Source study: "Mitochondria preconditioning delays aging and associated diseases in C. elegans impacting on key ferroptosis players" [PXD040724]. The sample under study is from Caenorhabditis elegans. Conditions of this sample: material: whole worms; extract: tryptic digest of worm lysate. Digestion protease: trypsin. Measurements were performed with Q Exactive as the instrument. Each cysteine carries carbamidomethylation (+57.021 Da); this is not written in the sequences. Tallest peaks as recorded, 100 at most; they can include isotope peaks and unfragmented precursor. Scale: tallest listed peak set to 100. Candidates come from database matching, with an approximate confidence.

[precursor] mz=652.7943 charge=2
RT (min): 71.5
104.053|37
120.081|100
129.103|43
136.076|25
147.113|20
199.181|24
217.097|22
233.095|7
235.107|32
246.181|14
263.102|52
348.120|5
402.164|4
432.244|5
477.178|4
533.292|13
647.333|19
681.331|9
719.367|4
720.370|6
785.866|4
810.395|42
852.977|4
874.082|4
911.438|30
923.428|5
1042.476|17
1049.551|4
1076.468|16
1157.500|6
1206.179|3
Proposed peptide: FDMTYNTGEVK (0.99)
Precursor mass error: -1.1 ppm; Bonds covered: 9 of 10; Taxon: Caenorhabditis elegans; Measured neutral mass: 1303.574 Da
Explained peaks: 104.053 imm. M, 120.081 imm. F, 129.103 y1-H2O, 136.076 imm. Y, 147.113 y1, 233.095 internal-MT, 235.107 a2, 246.181 y2, 263.102 b2, 348.120 internal-DMT, 402.164 internal-NTGE, 432.244 y4, 477.178 b4-H2O, 533.292 y5, 647.333 y6, 810.395 y7, 911.438 y8, 1042.476 y9, 1157.500 y10